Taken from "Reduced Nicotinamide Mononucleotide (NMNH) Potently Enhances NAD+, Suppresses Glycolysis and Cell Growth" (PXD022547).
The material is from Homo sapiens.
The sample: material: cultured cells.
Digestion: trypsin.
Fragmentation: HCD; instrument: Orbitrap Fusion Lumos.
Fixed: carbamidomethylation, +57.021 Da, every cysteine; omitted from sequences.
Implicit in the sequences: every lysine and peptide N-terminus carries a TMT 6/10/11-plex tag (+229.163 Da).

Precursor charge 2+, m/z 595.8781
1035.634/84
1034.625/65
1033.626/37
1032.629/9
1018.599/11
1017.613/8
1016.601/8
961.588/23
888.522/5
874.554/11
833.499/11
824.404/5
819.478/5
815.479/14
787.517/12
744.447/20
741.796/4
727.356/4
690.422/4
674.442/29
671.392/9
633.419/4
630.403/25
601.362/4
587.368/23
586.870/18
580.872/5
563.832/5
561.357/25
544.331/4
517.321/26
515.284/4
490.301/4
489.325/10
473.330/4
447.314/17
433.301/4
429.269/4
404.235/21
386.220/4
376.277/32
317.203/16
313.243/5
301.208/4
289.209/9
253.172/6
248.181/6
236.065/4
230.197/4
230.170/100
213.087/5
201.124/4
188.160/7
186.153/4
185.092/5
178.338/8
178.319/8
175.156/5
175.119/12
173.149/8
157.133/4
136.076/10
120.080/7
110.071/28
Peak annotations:
- 376.277: y1+ +K
- 447.314: y2+ +A
- 561.357: y3+ +N
- 674.442: y4+ +L
- 874.554: y6+ +SI
- 317.203: b1+ +S
- 404.235: b2+ +S
- 517.321: b3+ +I
- 630.403: b4+ +L
- 744.447: b5+ +N
- 815.479: b6+ +A
- 544.331: y3-NH3+
- 429.269: y6-NH3++
- 386.220: b2-H2O+
- 289.209: a1+
- 489.325: a3+
- 586.870: p-H2O++
- 587.368: p-NH3++
- 230.170: tag ion
Peptide call: SSILNAK
Confidence in the match: low
Other contenders: SSLLNAK (low)
Leucine and isoleucine cannot be told apart here.